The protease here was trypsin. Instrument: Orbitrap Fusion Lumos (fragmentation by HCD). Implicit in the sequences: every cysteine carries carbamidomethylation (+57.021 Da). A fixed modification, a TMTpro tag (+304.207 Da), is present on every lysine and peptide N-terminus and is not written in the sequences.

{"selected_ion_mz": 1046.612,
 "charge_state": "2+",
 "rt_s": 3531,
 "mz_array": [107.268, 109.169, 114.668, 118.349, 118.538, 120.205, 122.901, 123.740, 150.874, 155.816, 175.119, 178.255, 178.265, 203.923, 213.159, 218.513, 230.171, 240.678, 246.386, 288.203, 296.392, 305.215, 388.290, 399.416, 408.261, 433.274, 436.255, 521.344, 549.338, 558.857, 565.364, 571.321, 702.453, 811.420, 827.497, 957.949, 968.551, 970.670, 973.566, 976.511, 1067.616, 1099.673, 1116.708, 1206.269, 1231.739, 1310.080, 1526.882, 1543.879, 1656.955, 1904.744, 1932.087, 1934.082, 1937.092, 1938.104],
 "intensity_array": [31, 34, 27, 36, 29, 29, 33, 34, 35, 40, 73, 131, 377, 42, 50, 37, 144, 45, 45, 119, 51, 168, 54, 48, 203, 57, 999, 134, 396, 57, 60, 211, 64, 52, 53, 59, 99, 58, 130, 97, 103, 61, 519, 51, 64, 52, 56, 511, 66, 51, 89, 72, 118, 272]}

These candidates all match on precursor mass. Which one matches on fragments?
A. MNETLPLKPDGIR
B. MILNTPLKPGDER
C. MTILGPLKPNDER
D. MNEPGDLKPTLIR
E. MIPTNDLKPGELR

MIPTNDLKPGELR, labeled E. Match counts for b and y ions: 4 for A, 5 for B, 3 for C, 4 for D and 11 for E.

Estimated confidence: very strong
Fragment ions: 436.26 -> b(1), 1116.71 -> y(7), 1543.88 -> y(11), 549.34 -> b(2), 571.32 -> y(5), 408.26 -> a(1), 305.22 -> whole tag, 521.34 -> a(2), 973.57 -> internal PTNDLK, 288.20 -> y(2), 976.51 -> b(6), 175.12 -> y(1), 1656.96 -> y(12), 1231.74 -> y(8), 1099.67 -> y(7)-NH3, 558.86 -> y(7)^2+